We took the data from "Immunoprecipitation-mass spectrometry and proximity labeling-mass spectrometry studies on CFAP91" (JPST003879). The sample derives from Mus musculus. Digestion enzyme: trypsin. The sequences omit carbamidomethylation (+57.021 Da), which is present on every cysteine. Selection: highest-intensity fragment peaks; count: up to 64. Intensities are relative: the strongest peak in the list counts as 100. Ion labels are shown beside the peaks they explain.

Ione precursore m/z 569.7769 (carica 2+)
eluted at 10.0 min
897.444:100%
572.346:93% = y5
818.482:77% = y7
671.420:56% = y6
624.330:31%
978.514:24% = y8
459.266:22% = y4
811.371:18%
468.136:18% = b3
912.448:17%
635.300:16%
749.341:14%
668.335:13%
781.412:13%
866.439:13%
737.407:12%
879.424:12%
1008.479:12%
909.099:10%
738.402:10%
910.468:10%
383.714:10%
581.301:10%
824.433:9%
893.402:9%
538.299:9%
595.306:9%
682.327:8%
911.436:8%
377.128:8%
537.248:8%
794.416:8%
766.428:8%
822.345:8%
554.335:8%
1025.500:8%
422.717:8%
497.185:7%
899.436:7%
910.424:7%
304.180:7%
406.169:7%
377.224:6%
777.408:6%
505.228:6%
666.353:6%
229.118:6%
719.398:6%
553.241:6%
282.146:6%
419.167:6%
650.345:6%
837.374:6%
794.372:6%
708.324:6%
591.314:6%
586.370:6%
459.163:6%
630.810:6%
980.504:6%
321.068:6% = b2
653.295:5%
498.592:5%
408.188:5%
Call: CCFVLGVQR 99%
Mods: only the fixed ones | Formula: C48H79N15O13S2 | Precursor error: -2.7 ppm | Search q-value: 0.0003 | Protein: T-complex protein 11 (Tcp11, Q01755)